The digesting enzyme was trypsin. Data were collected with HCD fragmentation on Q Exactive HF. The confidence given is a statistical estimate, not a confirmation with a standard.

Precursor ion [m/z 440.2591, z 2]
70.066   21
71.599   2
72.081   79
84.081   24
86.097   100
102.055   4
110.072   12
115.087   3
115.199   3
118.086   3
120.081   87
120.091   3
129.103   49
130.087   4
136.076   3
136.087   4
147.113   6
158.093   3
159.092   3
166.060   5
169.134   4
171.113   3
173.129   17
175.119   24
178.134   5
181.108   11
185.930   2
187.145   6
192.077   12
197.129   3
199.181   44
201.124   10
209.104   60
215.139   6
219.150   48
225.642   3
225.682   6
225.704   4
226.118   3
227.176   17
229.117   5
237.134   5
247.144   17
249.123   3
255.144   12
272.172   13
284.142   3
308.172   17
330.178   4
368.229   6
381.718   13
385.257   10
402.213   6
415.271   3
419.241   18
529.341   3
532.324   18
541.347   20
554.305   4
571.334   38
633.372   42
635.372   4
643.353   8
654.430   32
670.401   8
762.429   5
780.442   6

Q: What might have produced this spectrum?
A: VFTLFPR
Match confidence: 99%

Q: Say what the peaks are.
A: Imm-L/I = 86.10, Imm-F = 120.08, Imm-V = 72.08, a2 = 219.15, y5 = 633.37, y1 = 175.12, Imm-P = 70.07, y3 = 419.24, y4 = 532.32, b2 = 247.14, y6-H2O++ = 381.72, y2 = 272.17, y2-NH3 = 255.14, internal TL-CO = 187.15, y6 = 780.44, internal TL = 215.14, y3-NH3 = 402.21, y6-H2O = 762.43, b3-H2O = 330.18, internal TL-H2O = 197.13, internal FT = 249.12, y1-NH3 = 158.09

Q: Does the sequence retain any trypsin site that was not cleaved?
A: Missed sites: 0.